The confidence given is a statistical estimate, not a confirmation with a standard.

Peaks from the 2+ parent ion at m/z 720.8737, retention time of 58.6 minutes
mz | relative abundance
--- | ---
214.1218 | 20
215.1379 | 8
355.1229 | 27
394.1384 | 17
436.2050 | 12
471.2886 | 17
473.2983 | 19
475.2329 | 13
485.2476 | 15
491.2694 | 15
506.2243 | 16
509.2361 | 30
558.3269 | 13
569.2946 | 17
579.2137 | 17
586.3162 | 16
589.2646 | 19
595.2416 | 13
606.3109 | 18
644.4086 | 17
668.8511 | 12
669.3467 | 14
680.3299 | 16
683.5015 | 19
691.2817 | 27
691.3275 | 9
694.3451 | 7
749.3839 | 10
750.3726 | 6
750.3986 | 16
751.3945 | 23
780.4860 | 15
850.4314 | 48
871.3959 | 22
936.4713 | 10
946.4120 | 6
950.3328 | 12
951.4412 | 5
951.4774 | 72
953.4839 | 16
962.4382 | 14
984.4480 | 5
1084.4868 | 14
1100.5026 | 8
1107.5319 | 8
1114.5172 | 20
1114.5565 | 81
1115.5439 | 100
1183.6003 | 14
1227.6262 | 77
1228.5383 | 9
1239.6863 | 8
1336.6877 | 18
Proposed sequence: NVLYTTYDNLPK 99%
Elemental formula: C66H101N15O21 | Calculated monoisotopic mass: 1439.7296 Da | Intensity explained: 36% | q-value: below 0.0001 | Protein: Transcription-repair-coupling factor (mfd, A5FKM8) | Location: 4-15
Assigned peaks:
ion	m/z
y4	471.2886
y5	586.3162
y6	749.3839
y7	850.4314
y8	951.4774
y9	1114.5565
y10	1227.6262
b2	214.1218
b9	1084.4868
y5-NH3	569.2946
int. YDNL	506.2243

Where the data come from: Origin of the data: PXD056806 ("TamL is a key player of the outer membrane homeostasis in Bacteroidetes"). Sample origin: Flavobacterium johnsoniae. Recorded for this sample: medium: CYE medium. Proteins were cut into peptides with trypsin. Measured on timsTOF Pro.